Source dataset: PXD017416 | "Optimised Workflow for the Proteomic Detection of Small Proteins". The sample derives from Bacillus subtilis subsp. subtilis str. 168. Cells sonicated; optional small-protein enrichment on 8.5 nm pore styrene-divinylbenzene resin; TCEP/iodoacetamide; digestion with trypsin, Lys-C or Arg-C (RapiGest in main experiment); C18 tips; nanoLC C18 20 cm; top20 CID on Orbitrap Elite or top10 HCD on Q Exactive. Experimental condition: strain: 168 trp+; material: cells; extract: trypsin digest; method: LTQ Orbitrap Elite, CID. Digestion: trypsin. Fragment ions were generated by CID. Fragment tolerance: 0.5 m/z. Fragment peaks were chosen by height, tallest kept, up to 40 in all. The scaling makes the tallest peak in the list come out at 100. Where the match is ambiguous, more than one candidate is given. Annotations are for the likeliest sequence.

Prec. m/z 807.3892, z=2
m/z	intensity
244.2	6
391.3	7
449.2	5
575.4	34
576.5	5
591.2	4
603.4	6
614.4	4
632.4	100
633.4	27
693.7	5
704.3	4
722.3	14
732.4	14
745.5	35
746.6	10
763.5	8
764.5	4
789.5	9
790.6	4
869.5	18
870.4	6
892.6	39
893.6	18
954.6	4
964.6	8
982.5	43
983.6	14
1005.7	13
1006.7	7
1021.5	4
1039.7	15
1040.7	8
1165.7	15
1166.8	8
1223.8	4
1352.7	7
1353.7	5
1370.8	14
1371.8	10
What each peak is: [(632.4, "y6"), (982.5, "b8"), (892.6, "y8"), (745.5, "y7"), (575.4, "y5"), (633.4, "y6 isotope"), (893.6, "y8 isotope"), (869.5, "b7"), (1039.7, "b9"), (1165.7, "y10"), (722.3, "b6"), (1370.8, "b12"), (983.6, "b8 isotope"), (1005.7, "y9"), (1371.8, "b12 isotope"), (746.6, "y7 isotope"), (1040.7, "b9 isotope"), (964.6, "b8-18"), (1166.8, "y10 isotope"), (1006.7, "y9 isotope"), (1352.7, "b12-18"), (391.3, "y3"), (244.2, "y2"), (870.4, "b7 isotope"), (1353.7, "b12-18 isotope"), (576.5, "y5 isotope"), (449.2, "b4"), (704.3, "b6-18"), (614.4, "y6-18"), (1021.5, "b9-18"), (954.6, "a8"), (591.2, "b5-18")]
Potential peptides:
  FGDEC(cam)LFIGPSFPK (confidence 0.99)
Error: +2.7 ppm | Cleavages seen: 8 of 13 | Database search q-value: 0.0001 | Protein: Uncharacterized UDP-glucosyltransferase YdhE (ydhE, O05496) | Neutral mass: 1612.764 Da | Residues whose order the peaks leave open: F1-E4, P10-S11, P13-K14